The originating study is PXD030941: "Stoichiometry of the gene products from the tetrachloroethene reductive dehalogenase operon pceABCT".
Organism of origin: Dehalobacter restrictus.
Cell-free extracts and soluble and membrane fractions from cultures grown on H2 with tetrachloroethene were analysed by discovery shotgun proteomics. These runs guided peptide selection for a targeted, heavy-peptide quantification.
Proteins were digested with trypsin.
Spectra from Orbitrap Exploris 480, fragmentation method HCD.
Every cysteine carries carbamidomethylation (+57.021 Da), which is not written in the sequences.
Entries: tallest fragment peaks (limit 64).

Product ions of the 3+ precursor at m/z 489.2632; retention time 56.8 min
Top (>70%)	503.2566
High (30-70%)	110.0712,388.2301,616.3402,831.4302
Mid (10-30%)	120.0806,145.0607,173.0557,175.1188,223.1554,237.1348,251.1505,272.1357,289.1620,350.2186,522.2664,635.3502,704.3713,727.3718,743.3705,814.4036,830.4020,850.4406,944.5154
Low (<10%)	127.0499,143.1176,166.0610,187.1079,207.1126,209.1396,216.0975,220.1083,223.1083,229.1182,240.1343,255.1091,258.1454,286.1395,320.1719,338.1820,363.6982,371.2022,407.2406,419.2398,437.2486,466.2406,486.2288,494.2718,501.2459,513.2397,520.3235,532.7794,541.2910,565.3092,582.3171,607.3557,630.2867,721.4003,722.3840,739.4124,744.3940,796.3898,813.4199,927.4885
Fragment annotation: {"110.0712": "immonium H", "145.0607": "a2", "173.0557": "b2", "175.1188": "y1", "209.1396": "internal VH-CO", "216.0975": "internal SQ", "223.1554": "internal HI-CO", "229.1182": "internal LD", "237.1348": "internal VH", "251.1505": "internal HI", "258.1454": "a3", "272.1357": "y2-NH3", "286.1395": "b3", "289.1620": "y2", "320.1719": "internal HIS-H2O", "338.1820": "internal HIS", "350.2186": "internal LVH", "363.6982": "y6-H2O²⁺", "371.2022": "y3-NH3", "388.2301": "y3", "407.2406": "internal GLVH", "437.2486": "internal VHIS", "466.2406": "internal HISQ", "486.2288": "y4-NH3", "494.2718": "a5", "503.2566": "y4", "522.2664": "b5", "532.7794": "y9-NH3²⁺", "541.2910": "y9²⁺", "582.3171": "y10-NH3²⁺", "607.3557": "a6", "616.3402": "y5", "635.3502": "b6", "704.3713": "b7-H2O", "722.3840": "b7", "727.3718": "y6-NH3", "744.3940": "y6", "813.4199": "y7-H2O", "814.4036": "y7-NH3", "831.4302": "y7", "850.4406": "b8", "927.4885": "y8-NH3", "944.5154": "y8"}
Best hit: DGLVHISQLDVNR (prob. 99%)
PTMs: none
Formula: C62H104N20O21
Theoretical neutral mass: 1464.7685 Da
Intensity explained: 83%
Backbone bonds with an ion: 11 of 12
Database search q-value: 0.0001
From protein: Polyribonucleotide nucleotidyltransferase (pnp, A0A857DHG3)
Taxon: Dehalobacter restrictus
Measured neutral mass: 1464.768 Da
Order not fixed by the main ion series: D1-G2